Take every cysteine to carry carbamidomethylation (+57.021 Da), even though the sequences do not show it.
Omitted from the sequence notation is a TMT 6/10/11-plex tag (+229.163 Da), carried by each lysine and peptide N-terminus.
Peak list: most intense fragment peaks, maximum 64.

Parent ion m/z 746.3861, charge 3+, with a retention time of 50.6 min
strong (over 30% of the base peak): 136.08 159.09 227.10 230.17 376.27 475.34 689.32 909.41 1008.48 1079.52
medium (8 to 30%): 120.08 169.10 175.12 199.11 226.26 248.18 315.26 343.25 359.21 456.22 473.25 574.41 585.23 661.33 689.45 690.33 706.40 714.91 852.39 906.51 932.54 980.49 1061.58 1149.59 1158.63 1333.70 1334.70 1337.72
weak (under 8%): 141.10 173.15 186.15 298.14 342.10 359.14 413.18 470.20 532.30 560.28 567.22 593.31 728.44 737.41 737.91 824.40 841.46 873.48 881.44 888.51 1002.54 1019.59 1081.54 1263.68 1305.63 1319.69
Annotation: 376.27 -> y1, 475.34 -> y2, 574.41 -> y3, 689.45 -> y4, 932.54 -> y6, 1061.58 -> y7, 1158.63 -> y8, 359.21 -> b1, 473.25 -> b2, 560.28 -> b3, 689.32 -> b4, 852.39 -> b5, 909.41 -> b6, 1008.48 -> b7, 1079.52 -> b8, 1305.63 -> b10, 728.44 -> y5-18, 532.30 -> a3, 661.33 -> a4, 824.40 -> a5, 980.49 -> a7, 141.10 -> internal AP-28, 169.10 -> internal AP, 199.11 -> internal PE-28, 227.10 -> internal PE, 298.14 -> internal APE, 359.14 -> internal WGD, 413.18 -> internal PEW, 470.20 -> internal PEWG, 585.23 -> internal PEWGD, 136.08 -> Imm-Y, 159.09 -> Imm-W, 230.17 -> cleaved tag
Peptide: ENSEYGVAPEWGDVVK
ID confidence: 99%
PTMs: only the fixed ones
Formula: C95[13C]8H155N21[15N]2O32
Precursor error: -2.4 ppm
Bonds covered: 14 of 15
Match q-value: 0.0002
Protein: Chromodomain-helicase-DNA-binding protein 9 (CHD9, Q3L8U1)
Position in protein: 2589-2604
Protein's organism: Homo sapiens
Order not fixed by the main ion series: W11-G12

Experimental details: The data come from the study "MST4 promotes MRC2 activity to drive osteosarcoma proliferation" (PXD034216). Organism: Homo sapiens. The sample: strain: SaOS-2; material: osteosarcoma cells; tmt mix: MST4 overexpression and empty vector control, three replicates each. Protease used: trypsin. Instrument: Orbitrap Fusion, HCD.